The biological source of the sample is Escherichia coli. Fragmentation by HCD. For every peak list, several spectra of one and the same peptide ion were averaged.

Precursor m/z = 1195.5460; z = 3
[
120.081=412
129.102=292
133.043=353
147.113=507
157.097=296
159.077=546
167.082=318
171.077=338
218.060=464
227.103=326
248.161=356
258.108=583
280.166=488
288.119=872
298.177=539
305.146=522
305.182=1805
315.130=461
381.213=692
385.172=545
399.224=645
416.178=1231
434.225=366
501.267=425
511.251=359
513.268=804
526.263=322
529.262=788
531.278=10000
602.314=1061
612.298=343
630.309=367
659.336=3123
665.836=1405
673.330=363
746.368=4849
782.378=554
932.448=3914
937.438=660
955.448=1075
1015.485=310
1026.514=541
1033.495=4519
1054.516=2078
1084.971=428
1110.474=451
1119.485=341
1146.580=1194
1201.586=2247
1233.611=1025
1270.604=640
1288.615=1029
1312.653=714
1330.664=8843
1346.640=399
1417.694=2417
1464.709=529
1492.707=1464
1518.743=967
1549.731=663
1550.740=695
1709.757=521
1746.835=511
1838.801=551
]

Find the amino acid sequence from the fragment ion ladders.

Precursor m/z 1195.5460, charge 3+, neutral mass 3583.616 Da.

y ions read from the C-terminal end; the starting point is water plus a proton (19.018):
y1 147.113: +128.095 = K
y2 248.161: +101.048 = T
y3 305.182: +57.021 = G
y4 434.225: +129.043 = E
y5 531.278: +97.053 = P
y6 602.314: +71.036 = A
y7 659.336: +57.022 = G
y8 746.368: +87.032 = S
y9 932.448: +186.080 = W
y10 1033.495: +101.047 = T
y11 1146.580: +113.085 = L/I
y12 1233.611: +87.031 = S
y13 1330.664: +97.053 = P
y14 1417.694: +87.030 = S
y15 1518.743: +101.049 = T
y(n) 1746.835: +228.092 = a gap that may be D + L/I, or E + V, or M + P, or N + N (this step gives no order)
How far from the last y ion to MH+? 1837.79 = residues left unassigned

The b ions, taken from the N-terminus, build up from a proton (1.007):
b2 159.077: +158.070 = a gap that may be A + S, or G + T (this step gives no order)
b3 288.119: +129.042 = E
b4 416.178: +128.059 = Q
b5 529.262: +113.084 = L/I
b6 630.309: +101.047 = T
b(n) 955.448: +325.139 = residues left unassigned
b(n) 1054.516: +99.068 = V
b(n) 1201.586: +147.070 = F
b(n) 1288.615: +87.029 = S
b(n) 1492.707: +204.092 = a gap that may be F + G (this step gives no order)
b(n) 1549.731: +57.024 = G
b(n) 1709.757: +160.026 = a gap that may be C + G (this step gives no order)
b(n) 1838.801: +129.044 = E

What the steps support is [158.070 Da]EQLT[325.139 Da]VFS[204.092 Da]G[160.026 Da]E[228.092 Da]TSPSLTWSGAPEGTK; they leave the rest open. I and L are not distinguished.

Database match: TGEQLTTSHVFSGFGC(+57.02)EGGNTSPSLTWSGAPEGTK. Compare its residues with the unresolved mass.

TG weighs 158.069, for the gap of 158.070.
TSH weighs 325.139, for the gap of 325.139.
GF weighs 204.090, for the gap of 204.092.
C(+57.02) weighs 160.031, for the gap of 160.026.
GGN weighs 228.086, for the gap of 228.092.
Its calculated mass is 3583.616 Da, and the precursor gives 3583.616.

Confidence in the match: 0.99
Peaks accounted for:
531.278,y_5
1330.664,y_13
746.368,y_8
1033.495,y_10
932.448,y_9
659.336,y_7
1417.694,y_14
1201.586,b_11
1054.516,b_10
305.182,y_3
1492.707,b_14
665.836,y_13^2+
416.178,b_4
1146.580,y_11
955.448,b_9
602.314,y_6
1288.615,b_12
1233.611,y_12
1518.743,y_15
288.119,b_3
513.268,y_5-H2O
529.262,b_5
1312.653,y_13-H2O
1550.740,b_15 iso1
1549.731,b_15
937.438,b_9-H2O
399.224,PSLT internal
1270.604,b_12-H2O
258.108,EQ internal
1838.801,b_17
159.077,b_2
385.172,PEGT internal
1026.514,a_10
298.177,PSL internal
1464.709,a_14
1709.757,b_16
1746.835,y_18
147.113,y_1
280.166,PSL-H2O internal
218.060,GC(+57.02) internal
315.130,GEQ internal
501.267,a_5
120.081,imm. F
630.309,b_6
434.225,y_4
673.330,b_13^2+
511.251,b_5-H2O
248.161,y_2
133.043,imm. C(cam)
612.298,b_6-H2O
227.103,PE internal
1015.485,y_10-H2O
129.102,y_1-H2O